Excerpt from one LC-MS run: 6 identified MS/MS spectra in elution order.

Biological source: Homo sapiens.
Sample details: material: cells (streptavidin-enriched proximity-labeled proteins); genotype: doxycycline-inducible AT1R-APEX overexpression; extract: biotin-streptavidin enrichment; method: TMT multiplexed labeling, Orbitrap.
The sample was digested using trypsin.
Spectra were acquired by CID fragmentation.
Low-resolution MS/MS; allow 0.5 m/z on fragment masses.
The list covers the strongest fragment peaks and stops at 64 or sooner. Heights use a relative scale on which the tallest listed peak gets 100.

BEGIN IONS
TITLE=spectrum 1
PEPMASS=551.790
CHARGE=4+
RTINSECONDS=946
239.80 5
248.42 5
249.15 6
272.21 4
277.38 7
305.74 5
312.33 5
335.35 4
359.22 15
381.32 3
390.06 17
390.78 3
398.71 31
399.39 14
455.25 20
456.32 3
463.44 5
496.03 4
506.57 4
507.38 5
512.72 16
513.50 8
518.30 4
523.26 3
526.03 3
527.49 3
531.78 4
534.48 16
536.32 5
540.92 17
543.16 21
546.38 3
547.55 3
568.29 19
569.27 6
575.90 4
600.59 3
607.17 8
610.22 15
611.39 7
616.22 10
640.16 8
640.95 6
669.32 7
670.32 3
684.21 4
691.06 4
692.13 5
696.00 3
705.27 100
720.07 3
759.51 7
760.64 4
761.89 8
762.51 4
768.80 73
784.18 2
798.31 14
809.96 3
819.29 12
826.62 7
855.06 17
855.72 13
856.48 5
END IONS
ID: (+229.16)-GPALTPIRDEEWGGHSPR
How sure: 99%
Other possibilities: -
Marked peaks: 705.27 is b11++ | 768.80 is y13++ | 398.71 is y7++ | 455.25 is b3 | 568.29 is b4 | 855.06 is b14++ | 512.72 is y13+++ | 610.22 is y6 | 359.22 is y3 | 798.31 is b12++ | 819.29 is y14++ | 616.22 is b15+++ | 669.32 is b5 | 611.39 is y6 iso1 | 569.27 is b4 iso1 | 272.21 is y2 | 670.32 is b5 iso1 | 456.32 is b3 iso1

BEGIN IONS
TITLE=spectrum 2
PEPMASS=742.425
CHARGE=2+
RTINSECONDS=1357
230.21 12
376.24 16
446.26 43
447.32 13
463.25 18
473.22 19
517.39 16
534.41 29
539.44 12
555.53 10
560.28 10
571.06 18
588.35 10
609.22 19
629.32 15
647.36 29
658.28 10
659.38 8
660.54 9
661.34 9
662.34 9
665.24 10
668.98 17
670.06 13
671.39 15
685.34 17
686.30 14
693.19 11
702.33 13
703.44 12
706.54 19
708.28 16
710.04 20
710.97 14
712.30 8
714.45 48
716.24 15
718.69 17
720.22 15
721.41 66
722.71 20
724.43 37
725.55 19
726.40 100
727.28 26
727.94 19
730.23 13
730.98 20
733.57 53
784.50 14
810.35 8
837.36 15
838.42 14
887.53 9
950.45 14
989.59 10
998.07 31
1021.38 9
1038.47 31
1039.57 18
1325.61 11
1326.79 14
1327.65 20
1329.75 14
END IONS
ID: (+229.16)-TDYEVLASK(+229.16)
How sure: 98%
Other possibilities: -
Marked peaks: 733.57 is p-H2O++ | 446.26 is b2 | 1038.47 is y7 | 534.41 is y3 | 647.36 is y4 | 609.22 is b3 | 463.25 is y2 | 1039.57 is y7 iso1 | 376.24 is y1 | 629.32 is y4-H2O | 837.36 is b5 | 720.22 is b4-H2O | 950.45 is b6 | 447.32 is b2 iso1 | 1021.38 is b7

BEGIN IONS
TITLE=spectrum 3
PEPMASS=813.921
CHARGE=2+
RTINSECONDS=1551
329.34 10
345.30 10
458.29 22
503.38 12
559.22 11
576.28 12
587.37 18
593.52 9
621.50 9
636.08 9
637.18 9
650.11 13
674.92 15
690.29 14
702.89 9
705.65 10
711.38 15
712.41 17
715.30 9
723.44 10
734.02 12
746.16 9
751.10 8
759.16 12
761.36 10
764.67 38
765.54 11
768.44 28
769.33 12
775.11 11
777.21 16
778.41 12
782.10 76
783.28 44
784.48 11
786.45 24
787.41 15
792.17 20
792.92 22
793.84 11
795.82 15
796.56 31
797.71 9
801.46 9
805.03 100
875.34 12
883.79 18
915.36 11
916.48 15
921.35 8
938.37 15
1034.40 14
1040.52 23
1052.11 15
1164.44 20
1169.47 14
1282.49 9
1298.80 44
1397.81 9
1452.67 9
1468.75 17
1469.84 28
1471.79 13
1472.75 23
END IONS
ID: (+229.16)-VEESYTILC(+57.02)QR
How sure: 99%
Other possibilities: -
Marked peaks: 805.03 is p-H2O++ | 1298.80 is y10 | 1040.52 is y8 | 458.29 is b2 | 587.37 is b3 | 938.37 is b6 | 1169.47 is y9 | 650.11 is y10++ | 576.28 is y4 | 559.22 is y4-NH3 or a3 | 329.34 is b1 | 345.30 is y5++ | 1452.67 is b10

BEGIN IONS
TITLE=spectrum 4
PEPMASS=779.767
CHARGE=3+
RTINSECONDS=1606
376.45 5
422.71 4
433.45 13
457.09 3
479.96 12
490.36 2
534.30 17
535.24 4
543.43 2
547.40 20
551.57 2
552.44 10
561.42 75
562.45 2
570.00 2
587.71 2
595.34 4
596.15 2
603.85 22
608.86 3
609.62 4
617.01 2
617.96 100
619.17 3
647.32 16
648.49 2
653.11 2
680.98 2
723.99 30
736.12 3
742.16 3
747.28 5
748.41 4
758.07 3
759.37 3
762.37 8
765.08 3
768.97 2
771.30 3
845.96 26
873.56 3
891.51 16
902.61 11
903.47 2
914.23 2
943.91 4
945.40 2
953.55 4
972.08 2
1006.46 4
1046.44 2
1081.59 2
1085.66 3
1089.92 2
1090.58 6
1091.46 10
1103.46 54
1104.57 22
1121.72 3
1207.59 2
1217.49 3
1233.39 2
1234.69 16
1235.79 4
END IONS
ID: (+229.16)-K(+229.16)QENYIPDEDLTGK(+229.16)
How sure: 99%
Other possibilities: -
Marked peaks: 617.96 is b6++ | 561.42 is b5++ | 1103.46 is y8 | 723.99 is b8++ | 845.96 is b10++ | 1104.57 is y8 iso1 | 534.30 is y3 | 1234.69 is b6 | 891.51 is y6 | 647.32 is y4 | 433.45 is y2 | 479.96 is b4++ | 902.61 is b11++ | 552.44 is y8++ | 762.37 is y5 | 747.28 is y11++ | 1235.79 is b6 iso1 | 535.24 is y3 iso1 | 1006.46 is y7 | 1121.72 is b5 | 648.49 is y4 iso1

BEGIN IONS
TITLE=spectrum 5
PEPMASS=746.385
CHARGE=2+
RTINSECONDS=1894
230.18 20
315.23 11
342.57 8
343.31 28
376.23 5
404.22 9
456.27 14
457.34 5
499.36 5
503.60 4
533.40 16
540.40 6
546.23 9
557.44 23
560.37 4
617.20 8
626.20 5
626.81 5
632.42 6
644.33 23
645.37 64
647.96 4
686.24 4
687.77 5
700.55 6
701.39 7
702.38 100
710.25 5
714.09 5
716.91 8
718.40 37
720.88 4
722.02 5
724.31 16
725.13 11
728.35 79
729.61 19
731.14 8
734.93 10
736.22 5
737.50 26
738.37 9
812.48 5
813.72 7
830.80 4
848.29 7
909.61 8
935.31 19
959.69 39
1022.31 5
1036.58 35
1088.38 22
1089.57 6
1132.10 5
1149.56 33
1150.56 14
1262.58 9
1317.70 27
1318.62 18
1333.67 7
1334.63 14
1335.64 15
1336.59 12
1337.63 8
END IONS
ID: (+229.16)-ILTSWEENDR
How sure: 99%
Other possibilities: -
Marked peaks: 645.37 is y5-NH3 | 959.69 is b6 | 1036.58 is y8 | 1149.56 is y9 | 343.31 is b1 | 1317.70 is b9 | 737.50 is p-H2O++ | 557.44 is b3 | 644.33 is b4 or y5-H2O | 1088.38 is b7 | 935.31 is y7 | 1318.62 is b9 iso1 | 533.40 is y4 | 456.27 is b2 | 1150.56 is y9 iso1 | 315.23 is a1 | 404.22 is y3 | 848.29 is y6 | 1089.57 is b7 iso1 | 812.48 is b5-H2O | 457.34 is b2 iso1

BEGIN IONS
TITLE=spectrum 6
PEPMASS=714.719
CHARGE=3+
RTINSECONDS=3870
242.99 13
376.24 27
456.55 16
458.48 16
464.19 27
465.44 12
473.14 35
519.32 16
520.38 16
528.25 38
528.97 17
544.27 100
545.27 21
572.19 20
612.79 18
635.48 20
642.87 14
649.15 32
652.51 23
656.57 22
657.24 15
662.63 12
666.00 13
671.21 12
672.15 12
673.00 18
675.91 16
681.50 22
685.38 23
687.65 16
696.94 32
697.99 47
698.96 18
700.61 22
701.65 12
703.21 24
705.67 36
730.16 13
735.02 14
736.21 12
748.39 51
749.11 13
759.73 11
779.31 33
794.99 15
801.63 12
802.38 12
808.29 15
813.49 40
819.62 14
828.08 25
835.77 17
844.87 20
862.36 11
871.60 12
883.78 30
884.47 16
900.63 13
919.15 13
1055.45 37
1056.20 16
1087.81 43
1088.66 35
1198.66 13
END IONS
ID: (+229.16)-VNELQNQPLELDTMLR
How sure: 90%
Other possibilities: -
Marked peaks: 544.27 is y9++ or a3 | 748.39 is y6 | 697.99 is b10++ | 1087.81 is y9 | 813.49 is b5 | 1055.45 is b7 | 1088.66 is y9 iso1 | 685.38 is b4 | 635.48 is y5 | 572.19 is b3 | 520.38 is y4 | 919.15 is b14-H2O++ | 862.36 is b13++